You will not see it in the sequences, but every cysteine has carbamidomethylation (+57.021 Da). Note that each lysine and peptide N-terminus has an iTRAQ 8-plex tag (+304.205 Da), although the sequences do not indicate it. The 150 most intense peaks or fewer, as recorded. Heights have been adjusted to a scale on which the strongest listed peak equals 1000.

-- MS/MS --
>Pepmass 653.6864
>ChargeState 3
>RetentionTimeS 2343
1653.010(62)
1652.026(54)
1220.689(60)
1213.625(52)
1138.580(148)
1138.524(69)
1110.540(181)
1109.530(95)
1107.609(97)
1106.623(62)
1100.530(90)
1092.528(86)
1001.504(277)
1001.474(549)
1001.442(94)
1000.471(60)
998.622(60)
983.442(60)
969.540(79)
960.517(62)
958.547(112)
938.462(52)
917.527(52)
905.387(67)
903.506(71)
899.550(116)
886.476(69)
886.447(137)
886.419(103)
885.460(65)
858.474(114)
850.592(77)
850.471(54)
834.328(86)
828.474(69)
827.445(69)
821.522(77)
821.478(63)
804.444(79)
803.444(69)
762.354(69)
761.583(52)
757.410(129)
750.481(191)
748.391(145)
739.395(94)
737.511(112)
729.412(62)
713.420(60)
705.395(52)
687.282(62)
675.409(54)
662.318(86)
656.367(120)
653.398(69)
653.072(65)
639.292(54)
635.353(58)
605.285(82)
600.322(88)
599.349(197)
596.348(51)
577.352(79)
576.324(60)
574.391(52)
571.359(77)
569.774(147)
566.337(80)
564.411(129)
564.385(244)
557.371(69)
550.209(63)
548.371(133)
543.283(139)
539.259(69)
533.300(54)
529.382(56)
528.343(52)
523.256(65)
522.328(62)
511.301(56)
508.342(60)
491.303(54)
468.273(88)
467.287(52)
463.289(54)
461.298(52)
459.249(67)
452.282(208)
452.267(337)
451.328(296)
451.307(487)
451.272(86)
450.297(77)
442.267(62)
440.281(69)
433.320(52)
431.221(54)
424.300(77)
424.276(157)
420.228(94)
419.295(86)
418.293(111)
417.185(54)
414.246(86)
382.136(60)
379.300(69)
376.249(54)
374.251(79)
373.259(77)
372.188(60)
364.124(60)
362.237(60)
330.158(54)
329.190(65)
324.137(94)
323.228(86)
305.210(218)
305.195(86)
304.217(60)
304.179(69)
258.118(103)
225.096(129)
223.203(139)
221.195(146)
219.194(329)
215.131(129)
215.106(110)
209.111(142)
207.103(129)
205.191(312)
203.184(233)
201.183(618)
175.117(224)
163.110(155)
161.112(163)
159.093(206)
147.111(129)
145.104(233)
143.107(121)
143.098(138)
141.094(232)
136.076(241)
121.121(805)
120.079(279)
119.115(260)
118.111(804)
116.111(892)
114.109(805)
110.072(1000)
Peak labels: 451.307 is y1 +K; 564.411 is y2 +I; 750.481 is y3 +W; 821.522 is y4 +A; 452.282 is b1 +F; 599.349 is b2 +F; 656.367 is b3 +G; 757.410 is b4 +T; 886.447 is b5 +E; 1001.474 is b6 +D; 1138.524 is b7 +H; 569.774 is b7++; 605.285 is b8++ +A; 739.395 is b4-H2O; 424.276 is a1; 571.359 is a2; 1110.540 is a7; 364.124 is int. EDH-H2O; 382.136 is int. EDH; 110.072 is immonium H; 159.093 is immonium W; 305.210 is whole tag; 114.109 is tag reporter; 116.111 is tag reporter; 118.111 is tag reporter; 119.115 is tag reporter; 121.121 is tag reporter
Sequence: FFGTEDHAWIK
Reliability: 99%
Matched intensity: 39%
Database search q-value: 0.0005
Neutral mass: 1958.037 Da

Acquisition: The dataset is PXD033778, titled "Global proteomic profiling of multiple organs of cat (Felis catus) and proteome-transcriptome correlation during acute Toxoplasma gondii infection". The sample was obtained from Felis catus. The sample: time: 7 days post-infection. Proteins were subjected to digestion with trypsin. Mass spectrometer: TripleTOF 5600.